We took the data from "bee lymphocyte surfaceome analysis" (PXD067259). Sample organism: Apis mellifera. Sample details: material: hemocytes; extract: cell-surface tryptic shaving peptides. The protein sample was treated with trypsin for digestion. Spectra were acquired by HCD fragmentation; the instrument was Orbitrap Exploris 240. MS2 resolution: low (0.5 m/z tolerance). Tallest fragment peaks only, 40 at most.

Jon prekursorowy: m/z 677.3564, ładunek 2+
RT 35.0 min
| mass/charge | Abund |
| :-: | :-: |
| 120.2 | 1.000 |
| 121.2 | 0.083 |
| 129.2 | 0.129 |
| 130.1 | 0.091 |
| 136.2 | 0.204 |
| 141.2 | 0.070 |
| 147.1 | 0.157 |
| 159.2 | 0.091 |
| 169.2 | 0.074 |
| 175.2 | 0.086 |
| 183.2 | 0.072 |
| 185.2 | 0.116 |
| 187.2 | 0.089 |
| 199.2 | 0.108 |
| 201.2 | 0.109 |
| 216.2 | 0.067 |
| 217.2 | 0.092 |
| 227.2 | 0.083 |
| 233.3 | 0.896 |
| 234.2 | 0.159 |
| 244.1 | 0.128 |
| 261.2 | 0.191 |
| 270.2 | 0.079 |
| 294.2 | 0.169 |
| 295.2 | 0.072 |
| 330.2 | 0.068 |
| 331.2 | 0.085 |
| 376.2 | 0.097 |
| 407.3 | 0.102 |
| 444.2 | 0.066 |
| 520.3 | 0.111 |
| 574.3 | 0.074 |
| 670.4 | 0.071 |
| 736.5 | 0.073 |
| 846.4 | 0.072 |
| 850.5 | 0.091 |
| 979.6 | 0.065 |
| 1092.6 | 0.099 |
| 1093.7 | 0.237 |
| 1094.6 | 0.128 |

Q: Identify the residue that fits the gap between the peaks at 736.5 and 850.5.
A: The gap equals 114.0 and corresponds to asparagine (N), which has a residue mass of 114.0.

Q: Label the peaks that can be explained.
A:
m/z 233.3: a2
m/z 1093.7: y9
m/z 261.2: b2
m/z 294.2: y2
m/z 147.1: y1
m/z 129.2: y1-H2O
m/z 1094.6: y9 iso1
m/z 520.3: y4
m/z 407.3: y3
m/z 850.5: y7
m/z 736.5: y6
m/z 979.6: y8

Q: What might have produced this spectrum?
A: {"FINENSELLFK": 0.99}

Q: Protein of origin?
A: Take-out-like carrier protein JHBP-1 (JHBP-1, A0A8U0WQG5), residues 209 to 219.

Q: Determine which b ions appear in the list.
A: b2.

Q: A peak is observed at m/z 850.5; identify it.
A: The identity of the m/z 850.5 peak is y7: the last 7 residues (NSELLFK), charge 1+.

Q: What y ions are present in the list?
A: y1, y2, y3, y4, y6, y7, y8 and y9.